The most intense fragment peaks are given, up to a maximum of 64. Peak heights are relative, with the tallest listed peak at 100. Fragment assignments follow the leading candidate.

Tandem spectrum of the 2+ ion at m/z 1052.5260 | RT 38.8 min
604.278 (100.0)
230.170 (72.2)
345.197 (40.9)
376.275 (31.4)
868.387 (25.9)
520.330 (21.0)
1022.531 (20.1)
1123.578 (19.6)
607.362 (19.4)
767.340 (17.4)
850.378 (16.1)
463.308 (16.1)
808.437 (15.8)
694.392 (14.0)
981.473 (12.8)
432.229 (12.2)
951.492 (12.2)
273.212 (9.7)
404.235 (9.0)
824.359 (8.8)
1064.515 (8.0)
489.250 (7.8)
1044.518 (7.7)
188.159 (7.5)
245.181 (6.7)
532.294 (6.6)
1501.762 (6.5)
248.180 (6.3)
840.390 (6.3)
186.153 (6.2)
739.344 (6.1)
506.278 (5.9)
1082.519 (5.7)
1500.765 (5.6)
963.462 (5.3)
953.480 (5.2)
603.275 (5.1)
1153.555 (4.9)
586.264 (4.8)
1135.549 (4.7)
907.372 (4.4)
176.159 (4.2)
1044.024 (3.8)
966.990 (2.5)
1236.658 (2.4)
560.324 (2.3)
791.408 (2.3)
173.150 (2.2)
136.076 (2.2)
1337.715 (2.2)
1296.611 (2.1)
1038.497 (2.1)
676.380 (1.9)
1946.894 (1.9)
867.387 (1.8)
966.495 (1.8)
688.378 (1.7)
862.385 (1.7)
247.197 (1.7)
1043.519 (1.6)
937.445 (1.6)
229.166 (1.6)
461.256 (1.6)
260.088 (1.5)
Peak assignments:
* 136.076 = immonium Y
* 230.170 = whole tag
* 260.088 = int(SGD)
* 345.197 = b1
* 376.275 = y1
* 404.235 = a2
* 432.229 = b2
* 461.256 = a3
* 463.308 = y2
* 489.250 = b3
* 520.330 = y3
* 586.264 = b4-H2O
* 604.278 = b4
* 607.362 = y4
* 676.380 = y5-H2O
* 694.392 = y5
* 739.344 = a5
* 767.340 = b5
* 791.408 = y6-NH3
* 808.437 = y6
* 840.390 = a6
* 850.378 = b6-H2O
* 868.387 = b6
* 951.492 = y7
* 953.480 = a7
* 963.462 = b7-H2O
* 981.473 = b7
* 1022.531 = y8
* 1043.519 = precursor-H2O(2+)
* 1044.024 = precursor-H2O(2+)+i
* 1044.518 = precursor-H2O(2+)+2i
* 1064.515 = b8-H2O
* 1082.519 = b8
* 1123.578 = y9
* 1135.549 = b9-H2O
* 1153.555 = b9
* 1236.658 = y10
* 1296.611 = b10
* 1337.715 = y11
* 1500.765 = y12
* 1501.762 = y12+i
Putative peptide: (+229.16)-DSGDYTITAE(+14.02)NSSGSK(+229.16)
ID confidence: highly likely, 90%
Close rivals: none
PTMs: a TMT 6/10/11-plex tag on the N-terminus, methylation on E10 and a TMT 6/10/11-plex tag on K16
Precursor error: +0.0 ppm
Backbone bonds with an ion: 15 of 15
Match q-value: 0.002
Protein match: Titin (Ttn, A2ASS6)
Protein positions: 21151-21166
Organism: Mus musculus
Precursor neutral mass: 2103.037 Da

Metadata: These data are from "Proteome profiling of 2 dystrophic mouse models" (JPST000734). Sample organism: Mus musculus. Sample conditions: strain: C57BL/6 background; material: tibialis anterior muscle; health: mixed: healthy and Duchenne muscular dystrophy models; time: 16 weeks of age; multiplexed genotypes: wild type, mdx, mdx52 (3 mice each); fraction: IEF fraction 19. Enzyme used for proteolysis: trypsin. Fragmentation: HCD; instrument: Q Exactive.